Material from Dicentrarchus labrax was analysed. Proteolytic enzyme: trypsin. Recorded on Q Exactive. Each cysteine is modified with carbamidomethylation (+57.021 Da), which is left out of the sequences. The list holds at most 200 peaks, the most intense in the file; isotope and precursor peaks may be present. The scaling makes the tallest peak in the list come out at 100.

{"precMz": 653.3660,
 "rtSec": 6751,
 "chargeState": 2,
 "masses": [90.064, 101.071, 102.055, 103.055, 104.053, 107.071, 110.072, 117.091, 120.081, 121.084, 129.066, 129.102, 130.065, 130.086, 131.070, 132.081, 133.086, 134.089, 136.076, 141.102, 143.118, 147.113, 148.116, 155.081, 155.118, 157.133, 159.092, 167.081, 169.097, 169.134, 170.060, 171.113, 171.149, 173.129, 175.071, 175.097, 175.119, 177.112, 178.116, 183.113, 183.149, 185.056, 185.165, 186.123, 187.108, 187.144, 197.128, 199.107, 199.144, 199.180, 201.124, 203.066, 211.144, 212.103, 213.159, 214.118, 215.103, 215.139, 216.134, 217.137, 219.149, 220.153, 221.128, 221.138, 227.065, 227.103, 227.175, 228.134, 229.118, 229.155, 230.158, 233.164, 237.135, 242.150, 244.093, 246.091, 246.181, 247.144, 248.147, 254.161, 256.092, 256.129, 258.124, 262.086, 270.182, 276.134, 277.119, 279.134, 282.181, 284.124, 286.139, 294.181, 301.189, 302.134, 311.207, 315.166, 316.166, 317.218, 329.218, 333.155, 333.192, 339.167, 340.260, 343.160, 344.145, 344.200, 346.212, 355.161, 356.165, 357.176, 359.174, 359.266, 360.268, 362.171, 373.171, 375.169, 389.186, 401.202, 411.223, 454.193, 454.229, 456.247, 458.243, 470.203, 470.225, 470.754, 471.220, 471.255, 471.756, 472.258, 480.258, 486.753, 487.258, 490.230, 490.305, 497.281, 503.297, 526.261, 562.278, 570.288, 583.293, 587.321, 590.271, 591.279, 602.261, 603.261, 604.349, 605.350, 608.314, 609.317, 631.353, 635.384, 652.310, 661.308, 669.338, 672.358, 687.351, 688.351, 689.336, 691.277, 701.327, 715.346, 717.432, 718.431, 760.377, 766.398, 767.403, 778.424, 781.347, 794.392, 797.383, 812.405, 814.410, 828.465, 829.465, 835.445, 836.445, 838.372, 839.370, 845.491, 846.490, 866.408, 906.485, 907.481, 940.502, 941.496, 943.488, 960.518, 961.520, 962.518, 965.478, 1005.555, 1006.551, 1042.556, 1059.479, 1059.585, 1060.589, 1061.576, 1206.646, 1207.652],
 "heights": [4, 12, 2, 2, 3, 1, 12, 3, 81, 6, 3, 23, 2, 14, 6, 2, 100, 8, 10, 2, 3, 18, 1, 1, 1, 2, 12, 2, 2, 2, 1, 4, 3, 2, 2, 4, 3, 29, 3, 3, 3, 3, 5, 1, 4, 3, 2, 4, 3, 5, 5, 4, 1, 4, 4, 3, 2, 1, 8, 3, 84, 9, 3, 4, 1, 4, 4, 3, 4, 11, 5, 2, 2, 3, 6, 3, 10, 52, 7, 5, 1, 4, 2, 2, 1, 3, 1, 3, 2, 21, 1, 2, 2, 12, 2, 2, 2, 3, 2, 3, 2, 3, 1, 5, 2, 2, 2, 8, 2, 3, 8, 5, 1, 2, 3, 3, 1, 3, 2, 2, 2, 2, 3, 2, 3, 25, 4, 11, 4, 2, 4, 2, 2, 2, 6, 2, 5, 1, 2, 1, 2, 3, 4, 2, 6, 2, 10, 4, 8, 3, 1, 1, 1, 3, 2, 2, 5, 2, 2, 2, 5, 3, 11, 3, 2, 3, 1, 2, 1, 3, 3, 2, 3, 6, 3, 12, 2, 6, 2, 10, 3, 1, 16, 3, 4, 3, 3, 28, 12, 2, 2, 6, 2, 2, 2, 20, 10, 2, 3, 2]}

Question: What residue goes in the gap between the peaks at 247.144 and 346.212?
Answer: Difference 99.068, in line with valine (V) (residue mass 99.068).

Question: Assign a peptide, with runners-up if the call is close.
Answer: VFVDQLNMLVK
Chance of being right: 0.99
Next best: nothing close

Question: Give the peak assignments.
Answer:
101.071: Q immonium
104.053: M immonium
120.081: F immonium
121.084: F immonium isotope
129.102: y1-H2O
130.086: y1-NH3
147.113: y1
148.116: y1 isotope
185.165: int. LV-CO
187.108: int. VD-CO
213.159: int. LV
215.103: int. VD
219.149: a2
220.153: a2 isotope
228.134: int. LN
229.155: y2-NH3
242.150: int. QL
244.093: int. DQ
246.091: int. NM
246.181: y2
247.144: b2
248.147: b2 isotope
343.160: int. VDQ
344.200: int. MLV
346.212: b3
357.176: int. DQL
359.174: int. LNM
359.266: y3
360.268: y3 isotope
362.171: int. FVD
456.247: int. VDQL
458.243: int. NMLV
471.220: int. DQLN
472.258: int. LNML
490.230: int. FVDQ
490.305: y4
587.321: y5-NH3
604.349: y5
605.350: y5 isotope
717.432: y6
718.431: y6 isotope
828.465: y7-NH3
829.465: y7-NH3 isotope
845.491: y7
846.490: y7 isotope
943.488: y8-NH3
960.518: y8
961.520: y8 isotope
962.518: y8 2nd isotope
1059.585: y9
1060.589: y9 isotope
1206.646: y10
1207.652: y10 isotope

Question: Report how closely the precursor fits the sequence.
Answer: m/z (calc) = 653.3654; error = +0.9 ppm.